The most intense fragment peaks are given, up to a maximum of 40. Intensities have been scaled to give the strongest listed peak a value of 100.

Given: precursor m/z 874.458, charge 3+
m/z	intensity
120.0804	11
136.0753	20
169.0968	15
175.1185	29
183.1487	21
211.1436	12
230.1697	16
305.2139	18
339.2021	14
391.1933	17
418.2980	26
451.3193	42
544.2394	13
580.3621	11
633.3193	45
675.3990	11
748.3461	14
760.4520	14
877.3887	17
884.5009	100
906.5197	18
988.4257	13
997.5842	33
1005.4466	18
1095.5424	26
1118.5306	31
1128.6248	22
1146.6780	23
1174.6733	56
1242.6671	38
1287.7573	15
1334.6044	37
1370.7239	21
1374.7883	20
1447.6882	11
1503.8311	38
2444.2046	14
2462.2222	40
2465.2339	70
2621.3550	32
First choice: (+304.21)-IRELETQISELQEDLESER
Confidence: firm
Formula: C104[13C]7H186N28[15N]2O42 | Bond coverage: 11 of 18 | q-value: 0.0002 | Residues whose order the peaks leave open: R2-Q7, L15-E16, S17-E18
Ion assignments: 175.1185 y1, 305.2139 intact tag, 391.1933 y3, 418.2980 b1, 633.3193 y5, 748.3461 y6, 877.3887 y7, 988.4257 y8-NH3, 1005.4466 y8, 1118.5306 y9, 1146.6780 a7, 1174.6733 b7, 1287.7573 b8, 1334.6044 y11, 1374.7883 b9, 1447.6882 y12, 1503.8311 b10, 2621.3550 p

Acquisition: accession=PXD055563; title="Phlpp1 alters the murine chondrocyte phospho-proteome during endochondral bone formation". This one is from Mus musculus. Sample conditions: material: chondrocytes; extract: total protein (unenriched); fraction: 04. Peptides were produced with trypsin as the protease. Acquisition instrument: Orbitrap Fusion Lumos.